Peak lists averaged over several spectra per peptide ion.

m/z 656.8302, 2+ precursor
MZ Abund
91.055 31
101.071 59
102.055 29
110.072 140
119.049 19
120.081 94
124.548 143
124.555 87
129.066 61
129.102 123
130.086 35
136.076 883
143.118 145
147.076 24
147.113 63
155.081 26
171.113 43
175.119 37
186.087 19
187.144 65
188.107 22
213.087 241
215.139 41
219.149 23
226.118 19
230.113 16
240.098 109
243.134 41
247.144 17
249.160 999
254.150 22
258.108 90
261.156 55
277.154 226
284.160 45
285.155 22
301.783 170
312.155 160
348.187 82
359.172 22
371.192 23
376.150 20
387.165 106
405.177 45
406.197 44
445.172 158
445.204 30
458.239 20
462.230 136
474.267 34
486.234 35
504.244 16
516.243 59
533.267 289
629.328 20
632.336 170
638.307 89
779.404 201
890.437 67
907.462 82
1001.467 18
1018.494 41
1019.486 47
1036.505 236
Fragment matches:
- 147.11: y1
- 261.16: y2
- 348.19: y3
- 462.23: y4
- 533.27: y5
- 632.34: y6
- 779.40: y7
- 907.46: y8
- 1036.51: y9
- 277.15: b2
- 406.20: b3
- 129.10: y1-H2O
- 130.09: y1-NH3
- 445.20: y4-NH3
- 890.44: y8-NH3
- 1018.49: y9-H2O
- 1019.49: y9-NH3
- 516.24: b4-H2O
- 249.16: a2
- 143.12: int VA-CO
- 171.11: int VA
- 186.09: int AN
- 215.14: int IE-CO
- 219.15: int FV-CO
- 230.11: int EQ-CO
- 240.10: int EQ-H2O
- 243.13: int IE
- 247.14: int FV
- 258.11: int EQ
- 285.16: int VAN
- 371.19: int IEQ
- 387.17: int ANSN
- 405.18: int EQF
- 504.24: int EQFV
- 101.07: Imm-Q
- 102.06: Imm-E
- 120.08: Imm-F
- 136.08: Imm-Y
Potential peptides:
#1 YIEQFVANSNK: very strong, 99%
Calculated mass: 1311.6459 Da
Share of listed intensity explained: 74%
From protein: UPF0761 membrane protein YihY (yihY, P0A8K8)
Taxon: Escherichia coli
Order not shown by the fragments: Y1-I2

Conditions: Sample source (organism): Escherichia coli. Which fragmentation method? HCD.